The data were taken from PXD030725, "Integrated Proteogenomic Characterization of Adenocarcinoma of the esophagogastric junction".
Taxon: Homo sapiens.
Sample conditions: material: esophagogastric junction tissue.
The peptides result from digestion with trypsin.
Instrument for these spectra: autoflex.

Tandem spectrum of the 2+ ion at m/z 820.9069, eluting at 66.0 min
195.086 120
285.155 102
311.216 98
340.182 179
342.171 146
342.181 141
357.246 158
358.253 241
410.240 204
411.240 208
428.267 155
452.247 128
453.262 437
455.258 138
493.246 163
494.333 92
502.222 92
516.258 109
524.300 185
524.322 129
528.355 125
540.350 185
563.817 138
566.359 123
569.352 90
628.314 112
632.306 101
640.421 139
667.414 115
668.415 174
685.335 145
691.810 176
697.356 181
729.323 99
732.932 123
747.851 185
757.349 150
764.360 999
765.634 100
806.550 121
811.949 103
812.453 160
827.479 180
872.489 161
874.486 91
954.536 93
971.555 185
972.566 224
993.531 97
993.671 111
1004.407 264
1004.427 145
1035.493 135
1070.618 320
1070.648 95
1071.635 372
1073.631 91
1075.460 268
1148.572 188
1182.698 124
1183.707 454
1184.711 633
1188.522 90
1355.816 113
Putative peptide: IPELLASGMVDNMTK and a sodium ion in place of a proton (+21.982 Da), position not fixed by the fragments (confidence 90%)
Taxon: Homo sapiens
Observed mass: 1639.799 Da
Matched peaks: b3 = 340.182; b4 = 453.262; y4 = 493.246; b5 = 566.359; y6 = 729.323; y14++ = 764.360; b10-H2O = 993.531; y9 = 1004.407; y10 = 1075.460; b11 = 1148.572; y11 = 1188.522